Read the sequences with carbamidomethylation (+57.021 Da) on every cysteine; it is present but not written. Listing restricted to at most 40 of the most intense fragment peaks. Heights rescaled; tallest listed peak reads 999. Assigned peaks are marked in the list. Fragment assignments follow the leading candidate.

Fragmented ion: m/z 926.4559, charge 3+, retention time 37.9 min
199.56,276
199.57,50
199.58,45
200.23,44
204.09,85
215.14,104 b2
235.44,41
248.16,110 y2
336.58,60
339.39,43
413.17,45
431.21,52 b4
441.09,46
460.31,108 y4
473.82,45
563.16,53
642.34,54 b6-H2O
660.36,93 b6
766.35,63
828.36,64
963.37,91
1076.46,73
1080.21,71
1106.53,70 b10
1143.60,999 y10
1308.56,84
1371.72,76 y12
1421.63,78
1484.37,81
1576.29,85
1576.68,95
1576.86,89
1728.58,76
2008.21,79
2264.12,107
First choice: ITTDKTTTEDHYDIPNNQTEVLTK
Confidence: probable, 90%
Modifications: none
Elemental formula: C118H189N31O46
Calculated mass: 2776.3403 Da
Matched intensity: 46%
Bonds covered: 8 of 23
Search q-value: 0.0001
Precursor neutral mass: 2776.346 Da
Order not shown by the fragments: I1-T2, T3-D4, K5-T6, T7-D10, H11-Y12, D13-I14, P15-E20, V21-L22, T23-K24

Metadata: The sample is from Schistosoma mansoni. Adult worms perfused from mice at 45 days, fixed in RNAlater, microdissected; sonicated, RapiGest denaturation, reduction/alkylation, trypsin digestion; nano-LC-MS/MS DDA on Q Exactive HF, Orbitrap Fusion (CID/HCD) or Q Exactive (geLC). Recorded for this sample: material: esophageal fragment; time: adult, 45 days after mouse infection. Protein cleavage by trypsin.